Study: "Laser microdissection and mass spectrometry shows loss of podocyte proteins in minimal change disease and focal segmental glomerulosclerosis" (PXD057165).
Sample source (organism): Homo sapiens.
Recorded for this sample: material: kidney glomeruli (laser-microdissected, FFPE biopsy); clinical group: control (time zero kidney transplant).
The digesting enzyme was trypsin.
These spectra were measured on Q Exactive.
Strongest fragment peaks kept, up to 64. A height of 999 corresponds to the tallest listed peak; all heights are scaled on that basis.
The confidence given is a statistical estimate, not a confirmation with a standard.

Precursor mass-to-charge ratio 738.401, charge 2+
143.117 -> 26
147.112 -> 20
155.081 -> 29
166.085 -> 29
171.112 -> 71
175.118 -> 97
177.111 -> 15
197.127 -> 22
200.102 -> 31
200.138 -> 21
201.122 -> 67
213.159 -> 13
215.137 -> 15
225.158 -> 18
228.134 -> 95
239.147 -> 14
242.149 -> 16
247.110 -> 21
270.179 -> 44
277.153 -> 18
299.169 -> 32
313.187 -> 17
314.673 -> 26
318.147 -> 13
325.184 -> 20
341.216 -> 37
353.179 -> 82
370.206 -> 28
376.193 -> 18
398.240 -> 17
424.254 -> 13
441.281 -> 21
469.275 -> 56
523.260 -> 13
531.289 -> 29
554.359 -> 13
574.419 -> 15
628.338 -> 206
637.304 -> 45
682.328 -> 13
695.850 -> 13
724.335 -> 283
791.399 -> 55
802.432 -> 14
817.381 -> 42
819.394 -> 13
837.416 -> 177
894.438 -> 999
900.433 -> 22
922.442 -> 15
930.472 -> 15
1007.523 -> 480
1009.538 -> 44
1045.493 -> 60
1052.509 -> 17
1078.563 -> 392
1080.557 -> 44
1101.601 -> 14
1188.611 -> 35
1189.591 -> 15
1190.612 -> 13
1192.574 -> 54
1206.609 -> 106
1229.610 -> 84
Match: GLVQALGLSNFNSR (99%)
PTMs: none
Molecular formula: C64H106N20O20
Matched intensity: 74%
From protein: Aldo-keto reductase family 1 member A1 (AKR1A1, P14550)
Location: 154-167
Order not fixed by the main ion series: G1-L2, N12-S13
Assignments: 143.117 -> a2+, 171.112 -> b2+, 175.118 -> y1+, 200.102 -> internal QA, 200.138 -> internal VQ-CO, 201.122 -> internal LS, 213.159 -> internal LV, 228.134 -> internal VQ, 242.149 -> internal ALG, 270.179 -> b3+, 299.169 -> internal VQA, 313.187 -> internal QAL, 341.216 -> internal LVQ, 370.206 -> internal QALG, 376.193 -> y3+, 398.240 -> b4+, 441.281 -> a5+, 469.275 -> b5+, 523.260 -> y4+, 637.304 -> y5+, 724.335 -> y6+, 837.416 -> y7+, 894.438 -> y8+, 1007.523 -> y9+, 1078.563 -> y10+, 1188.611 -> y11-H2O+, 1189.591 -> y11-NH3+, 1206.609 -> y11+